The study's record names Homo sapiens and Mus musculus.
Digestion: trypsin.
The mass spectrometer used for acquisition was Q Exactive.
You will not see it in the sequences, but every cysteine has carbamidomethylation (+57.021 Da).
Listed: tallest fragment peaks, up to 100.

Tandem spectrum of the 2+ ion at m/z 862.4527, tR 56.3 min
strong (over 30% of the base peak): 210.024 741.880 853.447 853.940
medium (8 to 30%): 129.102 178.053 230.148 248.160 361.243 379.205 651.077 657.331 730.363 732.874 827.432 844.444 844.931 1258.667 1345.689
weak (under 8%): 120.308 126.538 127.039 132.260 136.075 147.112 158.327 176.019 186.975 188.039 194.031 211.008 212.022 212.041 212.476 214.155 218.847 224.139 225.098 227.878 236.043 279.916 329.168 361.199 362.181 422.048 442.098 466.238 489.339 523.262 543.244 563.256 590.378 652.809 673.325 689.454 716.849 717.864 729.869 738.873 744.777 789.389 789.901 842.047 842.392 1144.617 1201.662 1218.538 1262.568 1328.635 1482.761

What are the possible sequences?
QLHSGGPENDVTKITK (prob. 99%)

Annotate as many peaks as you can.
y1-H2O 129.102, y1 147.112, a2 214.155, b2-H2O 224.139, int. HS 225.098, y2-H2O 230.148, y2 248.160, b3-H2O 361.199, y3 361.243, b3-NH3 362.181, b3 379.205, b4 466.238, y4 489.339, b5 523.262, b6-NH3 563.256, y5 590.378, b13-H2O²⁺ 673.325, y6 689.454, b14-H2O²⁺ 729.869, b14-NH3²⁺ 730.363, y14-H2O²⁺ 732.874, b14²⁺ 738.873, y14²⁺ 741.880, b15²⁺ 789.389, y15-NH3²⁺ 789.901, p-H2O²⁺ 853.447, p-NH3²⁺ 853.940, y10 1144.617, b12-NH3 1218.538, y12 1258.667, y13 1345.689, y14 1482.761

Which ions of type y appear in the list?
y1, y2, y3, y4, y5, y6, y10, y12, y13 and y14.

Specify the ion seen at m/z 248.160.
The signal at m/z 248.160 corresponds to y2, namely the last 2 residues (TK), charge 1+.

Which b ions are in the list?
b3, b4, b5, b14 and b15.